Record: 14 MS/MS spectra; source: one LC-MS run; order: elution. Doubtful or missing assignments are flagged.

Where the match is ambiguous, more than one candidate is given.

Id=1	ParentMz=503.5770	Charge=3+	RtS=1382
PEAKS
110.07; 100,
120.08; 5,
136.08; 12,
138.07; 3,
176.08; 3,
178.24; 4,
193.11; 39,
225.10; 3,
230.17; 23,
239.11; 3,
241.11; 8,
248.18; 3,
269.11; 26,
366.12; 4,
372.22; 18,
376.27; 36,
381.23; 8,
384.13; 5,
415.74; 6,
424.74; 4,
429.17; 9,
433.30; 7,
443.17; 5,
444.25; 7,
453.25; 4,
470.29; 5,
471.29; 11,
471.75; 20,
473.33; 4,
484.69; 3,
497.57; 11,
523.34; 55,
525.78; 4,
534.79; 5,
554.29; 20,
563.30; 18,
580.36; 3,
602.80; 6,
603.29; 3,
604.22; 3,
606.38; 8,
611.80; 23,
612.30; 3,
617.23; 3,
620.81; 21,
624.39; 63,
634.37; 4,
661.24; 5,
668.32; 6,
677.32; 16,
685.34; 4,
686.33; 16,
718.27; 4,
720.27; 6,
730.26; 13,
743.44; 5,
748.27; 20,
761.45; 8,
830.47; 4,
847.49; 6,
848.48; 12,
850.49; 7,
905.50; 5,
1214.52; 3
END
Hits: unknown

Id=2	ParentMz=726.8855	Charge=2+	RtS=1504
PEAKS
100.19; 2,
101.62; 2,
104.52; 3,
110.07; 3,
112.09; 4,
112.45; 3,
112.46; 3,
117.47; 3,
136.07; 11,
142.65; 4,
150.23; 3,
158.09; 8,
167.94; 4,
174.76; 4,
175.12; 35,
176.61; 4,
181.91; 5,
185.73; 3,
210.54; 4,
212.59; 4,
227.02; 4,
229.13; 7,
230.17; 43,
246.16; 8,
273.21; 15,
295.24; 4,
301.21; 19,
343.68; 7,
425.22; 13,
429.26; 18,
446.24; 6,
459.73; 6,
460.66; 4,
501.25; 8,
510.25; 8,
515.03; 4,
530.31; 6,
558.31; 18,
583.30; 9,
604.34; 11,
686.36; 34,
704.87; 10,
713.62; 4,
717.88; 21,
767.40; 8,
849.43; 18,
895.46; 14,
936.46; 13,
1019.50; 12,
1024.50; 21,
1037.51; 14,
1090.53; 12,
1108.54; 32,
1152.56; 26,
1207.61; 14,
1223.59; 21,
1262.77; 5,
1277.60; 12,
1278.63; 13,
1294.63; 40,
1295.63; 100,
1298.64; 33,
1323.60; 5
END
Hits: not identified

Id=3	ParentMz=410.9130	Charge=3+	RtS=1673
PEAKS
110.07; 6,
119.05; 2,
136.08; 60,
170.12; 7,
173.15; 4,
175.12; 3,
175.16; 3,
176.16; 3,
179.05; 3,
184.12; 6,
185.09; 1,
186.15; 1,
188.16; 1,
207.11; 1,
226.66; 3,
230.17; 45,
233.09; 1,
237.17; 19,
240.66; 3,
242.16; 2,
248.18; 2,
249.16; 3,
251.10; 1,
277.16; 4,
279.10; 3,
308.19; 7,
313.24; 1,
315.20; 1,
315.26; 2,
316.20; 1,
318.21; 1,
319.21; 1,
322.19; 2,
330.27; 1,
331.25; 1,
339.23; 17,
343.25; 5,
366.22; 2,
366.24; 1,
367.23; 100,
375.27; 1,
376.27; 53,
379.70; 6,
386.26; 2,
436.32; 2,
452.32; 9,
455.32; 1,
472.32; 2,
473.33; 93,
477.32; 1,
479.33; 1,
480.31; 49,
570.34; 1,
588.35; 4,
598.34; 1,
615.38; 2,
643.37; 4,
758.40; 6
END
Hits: none found

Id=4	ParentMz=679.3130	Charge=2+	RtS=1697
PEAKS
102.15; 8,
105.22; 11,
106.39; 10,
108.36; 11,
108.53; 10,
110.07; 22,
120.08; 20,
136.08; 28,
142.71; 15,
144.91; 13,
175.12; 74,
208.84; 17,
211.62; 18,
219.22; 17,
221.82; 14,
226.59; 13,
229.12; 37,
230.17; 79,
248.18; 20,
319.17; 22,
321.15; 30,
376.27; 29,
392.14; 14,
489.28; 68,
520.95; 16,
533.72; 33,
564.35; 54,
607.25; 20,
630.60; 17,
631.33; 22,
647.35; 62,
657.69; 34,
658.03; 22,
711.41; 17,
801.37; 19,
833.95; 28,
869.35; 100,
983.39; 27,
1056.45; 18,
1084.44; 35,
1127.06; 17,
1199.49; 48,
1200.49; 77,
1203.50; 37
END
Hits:
1) (+229.16)-GC(+57.02)C(+57.02)FDNTVR (prob. 0.65)
Assignments: 175.12: y1 +R, 489.28: y4 +NTV, 607.25: b3 +(+229.16)-GC(+57.02)C(+57.02), 869.35: b5 +FD, 983.39: b6 +N, 1084.44: b7 +T, 120.08: F immonium, 230.17: cleaved tag

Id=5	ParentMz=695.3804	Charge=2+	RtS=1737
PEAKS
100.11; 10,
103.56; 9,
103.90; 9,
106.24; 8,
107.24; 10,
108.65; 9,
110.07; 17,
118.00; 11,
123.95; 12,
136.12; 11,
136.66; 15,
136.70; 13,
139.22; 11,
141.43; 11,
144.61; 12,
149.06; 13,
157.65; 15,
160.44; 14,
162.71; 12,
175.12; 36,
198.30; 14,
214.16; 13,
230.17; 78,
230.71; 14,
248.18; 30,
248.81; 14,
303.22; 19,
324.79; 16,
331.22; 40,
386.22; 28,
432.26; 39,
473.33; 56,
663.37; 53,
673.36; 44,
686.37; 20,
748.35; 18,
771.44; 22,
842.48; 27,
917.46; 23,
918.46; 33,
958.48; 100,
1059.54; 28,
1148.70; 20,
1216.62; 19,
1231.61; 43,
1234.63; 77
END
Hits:
1) (+229.16)-TTPIEAASSGAR (prob. 0.90)
Modifications: a TMT 6/10/11-plex tag on the N-terminus | Formula: C55[13C]4H101N16[15N]O21 | Precursor mass error: -0.0 ppm | Cleavages seen: 6 of 11 | Protein: SH3 domain-containing protein (HCLS1, A0ABI7YSE6) | Protein's organism: Felis catus
Assignments: 175.12: y1 +R, 748.35: y8, 958.48: y10 +PI, 1059.54: y11 +T, 331.22: b1 +(+229.16)-T, 432.26: b2 +T, 771.44: b5 +PIE, 842.48: b6 +A, 303.22: a1, 686.37: precursor-H2O++, 230.17: cleaved tag

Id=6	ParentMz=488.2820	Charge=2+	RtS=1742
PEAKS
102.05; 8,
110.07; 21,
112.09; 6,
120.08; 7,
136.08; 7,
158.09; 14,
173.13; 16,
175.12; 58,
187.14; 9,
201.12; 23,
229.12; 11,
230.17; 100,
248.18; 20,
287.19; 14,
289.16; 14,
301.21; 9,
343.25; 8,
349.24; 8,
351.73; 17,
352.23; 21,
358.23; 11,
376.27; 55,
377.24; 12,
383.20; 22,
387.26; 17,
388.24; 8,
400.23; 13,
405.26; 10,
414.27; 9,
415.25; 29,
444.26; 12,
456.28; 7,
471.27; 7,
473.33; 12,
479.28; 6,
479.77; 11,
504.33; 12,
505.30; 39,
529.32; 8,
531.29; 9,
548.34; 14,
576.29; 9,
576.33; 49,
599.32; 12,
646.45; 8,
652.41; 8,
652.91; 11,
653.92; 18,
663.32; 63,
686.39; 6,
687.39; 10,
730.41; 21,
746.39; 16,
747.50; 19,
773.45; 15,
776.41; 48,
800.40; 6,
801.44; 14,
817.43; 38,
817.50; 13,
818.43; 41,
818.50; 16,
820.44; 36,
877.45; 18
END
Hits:
1) (+229.16)-FQAPGAR (prob. 0.60)
Assignments: 175.12: y1 +R, 400.23: y4 +PGA, 471.27: y5 +A, 599.32: y6 +Q, 377.24: b1 +(+229.16)-F, 505.30: b2 +Q, 576.33: b3 +A, 730.41: b5 +PG, 801.44: b6 +A, 158.09: y1-NH3, 383.20: y4-NH3, 349.24: a1, 548.34: a3, 773.45: a6, 479.28: precursor-H2O++, 479.77: precursor-NH3++, 112.09: R-NH3 immonium, 120.08: F immonium, 230.17: cleaved tag

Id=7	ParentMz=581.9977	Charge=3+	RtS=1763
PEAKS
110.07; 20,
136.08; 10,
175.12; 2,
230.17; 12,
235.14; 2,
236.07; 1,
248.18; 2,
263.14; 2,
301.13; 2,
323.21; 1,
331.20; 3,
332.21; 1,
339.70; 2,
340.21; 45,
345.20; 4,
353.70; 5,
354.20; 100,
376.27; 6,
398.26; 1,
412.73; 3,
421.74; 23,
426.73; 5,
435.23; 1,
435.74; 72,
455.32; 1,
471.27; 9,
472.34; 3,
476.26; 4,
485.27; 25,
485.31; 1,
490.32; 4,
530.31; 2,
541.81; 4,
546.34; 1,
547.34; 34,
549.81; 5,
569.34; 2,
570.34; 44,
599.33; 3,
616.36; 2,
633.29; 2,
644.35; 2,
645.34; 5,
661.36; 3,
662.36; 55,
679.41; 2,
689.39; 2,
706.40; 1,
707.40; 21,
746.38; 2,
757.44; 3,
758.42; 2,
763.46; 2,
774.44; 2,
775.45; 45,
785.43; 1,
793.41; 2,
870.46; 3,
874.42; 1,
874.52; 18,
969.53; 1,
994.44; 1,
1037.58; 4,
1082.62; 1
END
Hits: no peptide assigned

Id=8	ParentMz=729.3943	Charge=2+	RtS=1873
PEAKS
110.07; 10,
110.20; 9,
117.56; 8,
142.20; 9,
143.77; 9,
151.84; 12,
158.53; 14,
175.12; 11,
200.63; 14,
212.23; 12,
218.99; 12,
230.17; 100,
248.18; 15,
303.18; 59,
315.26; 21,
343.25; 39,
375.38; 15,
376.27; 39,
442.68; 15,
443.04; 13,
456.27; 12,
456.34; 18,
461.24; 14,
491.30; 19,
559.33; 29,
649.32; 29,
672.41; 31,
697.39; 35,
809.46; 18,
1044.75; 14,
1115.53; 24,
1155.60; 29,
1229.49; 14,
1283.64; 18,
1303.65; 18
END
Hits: not identified

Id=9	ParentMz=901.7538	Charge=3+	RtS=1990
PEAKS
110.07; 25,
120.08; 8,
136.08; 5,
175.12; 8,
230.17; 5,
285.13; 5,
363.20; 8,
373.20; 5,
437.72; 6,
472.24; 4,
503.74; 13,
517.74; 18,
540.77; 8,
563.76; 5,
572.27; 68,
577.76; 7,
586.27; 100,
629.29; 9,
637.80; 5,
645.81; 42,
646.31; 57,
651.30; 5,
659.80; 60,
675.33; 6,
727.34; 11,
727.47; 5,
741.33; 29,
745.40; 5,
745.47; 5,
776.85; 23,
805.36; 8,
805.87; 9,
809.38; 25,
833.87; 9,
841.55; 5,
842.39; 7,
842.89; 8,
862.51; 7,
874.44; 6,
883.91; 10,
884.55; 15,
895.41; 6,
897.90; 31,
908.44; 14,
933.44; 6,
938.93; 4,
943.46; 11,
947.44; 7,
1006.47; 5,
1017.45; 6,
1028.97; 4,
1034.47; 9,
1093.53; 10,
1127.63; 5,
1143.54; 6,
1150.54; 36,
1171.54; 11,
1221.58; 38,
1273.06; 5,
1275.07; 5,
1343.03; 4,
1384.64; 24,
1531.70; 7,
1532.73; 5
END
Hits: unassigned
Several fragments fit a peptide of similar m/z: (+229.16)-TREEEC(+57.02)HFYAGGQVYPGETSR [z=3] - 175.12: y1, 363.20: y3, 646.31: y6, 745.40: b4, 809.38: y7, 874.44: b5, 908.44: y8, 1034.47: b6, 1093.53: y10, 1150.54: y11, 1171.54: b7, 1221.58: y12, 1384.64: y13

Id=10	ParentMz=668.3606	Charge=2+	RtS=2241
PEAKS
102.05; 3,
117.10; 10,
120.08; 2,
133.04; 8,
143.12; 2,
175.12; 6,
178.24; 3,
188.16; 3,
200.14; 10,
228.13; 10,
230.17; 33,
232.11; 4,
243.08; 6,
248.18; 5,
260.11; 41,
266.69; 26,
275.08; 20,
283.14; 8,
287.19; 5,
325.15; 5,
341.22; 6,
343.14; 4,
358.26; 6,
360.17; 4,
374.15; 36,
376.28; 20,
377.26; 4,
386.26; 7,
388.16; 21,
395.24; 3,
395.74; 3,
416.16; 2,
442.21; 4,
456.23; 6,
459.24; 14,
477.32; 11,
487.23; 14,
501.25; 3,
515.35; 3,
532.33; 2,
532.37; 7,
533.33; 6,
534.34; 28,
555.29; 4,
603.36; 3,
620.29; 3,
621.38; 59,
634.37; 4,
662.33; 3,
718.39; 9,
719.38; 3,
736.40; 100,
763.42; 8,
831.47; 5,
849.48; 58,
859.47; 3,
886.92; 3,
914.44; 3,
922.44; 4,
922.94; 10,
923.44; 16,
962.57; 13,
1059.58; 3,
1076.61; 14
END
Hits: not identified

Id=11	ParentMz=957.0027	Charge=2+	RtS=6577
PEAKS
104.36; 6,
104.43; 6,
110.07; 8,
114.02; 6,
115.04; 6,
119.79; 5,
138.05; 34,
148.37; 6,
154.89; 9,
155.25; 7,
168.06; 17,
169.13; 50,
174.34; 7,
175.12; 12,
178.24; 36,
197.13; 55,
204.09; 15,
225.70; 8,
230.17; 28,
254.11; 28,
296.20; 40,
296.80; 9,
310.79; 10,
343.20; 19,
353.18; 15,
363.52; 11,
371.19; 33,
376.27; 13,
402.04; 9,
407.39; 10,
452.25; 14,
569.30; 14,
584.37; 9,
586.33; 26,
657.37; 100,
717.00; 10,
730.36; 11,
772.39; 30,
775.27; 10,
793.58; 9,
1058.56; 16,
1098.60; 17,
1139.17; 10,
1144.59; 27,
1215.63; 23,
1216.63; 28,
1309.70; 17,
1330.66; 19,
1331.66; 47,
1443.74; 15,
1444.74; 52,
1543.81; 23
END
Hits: no peptide assigned

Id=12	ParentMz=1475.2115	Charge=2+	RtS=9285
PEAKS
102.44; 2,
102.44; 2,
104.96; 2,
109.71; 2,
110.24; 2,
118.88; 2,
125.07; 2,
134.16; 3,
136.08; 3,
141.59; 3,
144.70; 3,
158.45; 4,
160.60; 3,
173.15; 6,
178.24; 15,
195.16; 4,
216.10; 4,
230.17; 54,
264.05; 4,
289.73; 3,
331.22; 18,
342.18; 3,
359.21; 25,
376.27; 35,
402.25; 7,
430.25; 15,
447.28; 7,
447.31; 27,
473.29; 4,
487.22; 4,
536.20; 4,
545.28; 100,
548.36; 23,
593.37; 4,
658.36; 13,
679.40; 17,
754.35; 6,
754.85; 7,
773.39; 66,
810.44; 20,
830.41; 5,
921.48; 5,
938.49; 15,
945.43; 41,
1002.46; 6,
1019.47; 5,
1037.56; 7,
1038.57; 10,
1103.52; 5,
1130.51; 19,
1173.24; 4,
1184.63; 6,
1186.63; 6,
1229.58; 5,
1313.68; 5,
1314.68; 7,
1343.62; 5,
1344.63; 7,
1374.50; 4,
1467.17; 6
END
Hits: unassigned

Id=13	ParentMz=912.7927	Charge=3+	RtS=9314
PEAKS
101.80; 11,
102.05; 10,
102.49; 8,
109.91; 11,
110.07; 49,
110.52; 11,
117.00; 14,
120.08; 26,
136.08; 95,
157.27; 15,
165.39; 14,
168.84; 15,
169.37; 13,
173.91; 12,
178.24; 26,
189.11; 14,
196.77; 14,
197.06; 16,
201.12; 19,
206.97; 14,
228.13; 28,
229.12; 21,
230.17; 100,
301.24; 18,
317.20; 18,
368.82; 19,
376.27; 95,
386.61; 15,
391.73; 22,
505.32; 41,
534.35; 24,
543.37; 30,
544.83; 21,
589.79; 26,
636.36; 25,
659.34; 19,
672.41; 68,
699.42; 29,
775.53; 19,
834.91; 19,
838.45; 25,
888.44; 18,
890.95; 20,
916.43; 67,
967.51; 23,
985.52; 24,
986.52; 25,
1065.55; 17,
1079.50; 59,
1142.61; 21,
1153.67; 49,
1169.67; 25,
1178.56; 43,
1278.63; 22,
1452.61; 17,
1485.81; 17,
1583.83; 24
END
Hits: unassigned

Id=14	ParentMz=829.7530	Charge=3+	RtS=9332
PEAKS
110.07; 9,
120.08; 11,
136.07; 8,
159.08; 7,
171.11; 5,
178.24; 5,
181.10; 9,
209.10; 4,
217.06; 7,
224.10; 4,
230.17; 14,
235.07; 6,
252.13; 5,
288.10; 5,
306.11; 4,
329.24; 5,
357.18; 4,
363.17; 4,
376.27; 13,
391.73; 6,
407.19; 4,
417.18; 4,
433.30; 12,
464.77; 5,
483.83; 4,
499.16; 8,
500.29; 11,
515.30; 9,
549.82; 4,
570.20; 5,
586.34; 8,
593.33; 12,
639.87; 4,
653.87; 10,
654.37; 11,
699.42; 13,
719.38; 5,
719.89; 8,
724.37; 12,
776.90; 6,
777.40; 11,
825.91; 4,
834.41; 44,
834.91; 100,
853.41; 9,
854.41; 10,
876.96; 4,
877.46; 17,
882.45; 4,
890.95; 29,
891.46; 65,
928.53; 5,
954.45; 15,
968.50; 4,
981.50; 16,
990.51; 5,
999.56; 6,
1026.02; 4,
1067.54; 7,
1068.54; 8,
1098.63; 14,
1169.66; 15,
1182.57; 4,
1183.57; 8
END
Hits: no confident match

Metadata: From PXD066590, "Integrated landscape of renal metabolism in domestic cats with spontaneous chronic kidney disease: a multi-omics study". The material is from Felis catus. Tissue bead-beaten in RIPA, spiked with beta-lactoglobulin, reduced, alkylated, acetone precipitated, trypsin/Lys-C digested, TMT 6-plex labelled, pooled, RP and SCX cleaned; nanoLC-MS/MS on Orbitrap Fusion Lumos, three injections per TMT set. Recorded for this sample: material: kidney cortex. enzyme=trypsin. Spectra from Orbitrap Fusion Lumos.